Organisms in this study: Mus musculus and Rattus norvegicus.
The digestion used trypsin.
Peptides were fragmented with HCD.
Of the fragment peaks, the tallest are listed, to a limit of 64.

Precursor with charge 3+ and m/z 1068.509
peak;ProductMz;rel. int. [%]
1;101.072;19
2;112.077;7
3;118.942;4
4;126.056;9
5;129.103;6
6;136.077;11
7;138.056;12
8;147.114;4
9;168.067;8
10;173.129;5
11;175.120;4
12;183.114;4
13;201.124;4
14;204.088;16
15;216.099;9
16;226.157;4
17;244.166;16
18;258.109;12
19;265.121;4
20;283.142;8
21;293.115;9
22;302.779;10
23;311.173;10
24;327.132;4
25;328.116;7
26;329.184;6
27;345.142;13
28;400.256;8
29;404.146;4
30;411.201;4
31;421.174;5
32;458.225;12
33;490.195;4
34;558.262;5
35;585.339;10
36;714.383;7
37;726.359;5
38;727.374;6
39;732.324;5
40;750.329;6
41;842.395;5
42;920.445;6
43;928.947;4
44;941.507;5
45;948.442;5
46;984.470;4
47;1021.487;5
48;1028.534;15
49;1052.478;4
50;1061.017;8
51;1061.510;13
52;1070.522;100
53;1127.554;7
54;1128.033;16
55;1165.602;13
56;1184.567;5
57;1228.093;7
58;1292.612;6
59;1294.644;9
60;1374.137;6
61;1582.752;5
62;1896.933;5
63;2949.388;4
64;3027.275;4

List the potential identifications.
LSQEYESIDPGQQFTWEHSNLEANK[+27.9949]PK (high)

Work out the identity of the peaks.
  101.072 immonium Q
  129.103 y1-H2O
  136.077 immonium Y
  147.114 y1
  173.129 a2
  183.114 b2-H2O
  201.124 b2
  226.157 y2-H2O
  244.166 y2
  283.142 int. PGQ
  311.173 b3-H2O
  327.132 int. SQE-H2O
  329.184 b3
  345.142 int. SQE
  400.256 y3
  411.201 int. PGQQ
  421.174 int. QEY
  458.225 b4
  585.339 y5
  714.383 y6
  732.324 b6-H2O
  750.329 b6
  920.445 y15-NH3²⁺
  928.947 y15²⁺
  941.507 y8
  984.470 y16-NH3²⁺
  1021.487 y17²⁺
  1028.534 y9
  1061.017 y18-H2O²⁺
  1061.510 y18-NH3²⁺
  1165.602 y10
  1294.644 y11

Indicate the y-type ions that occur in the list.
y1, y2, y3, y5, y6, y8, y9, y10, y11, y15 and y17.

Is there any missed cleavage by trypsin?
No, none.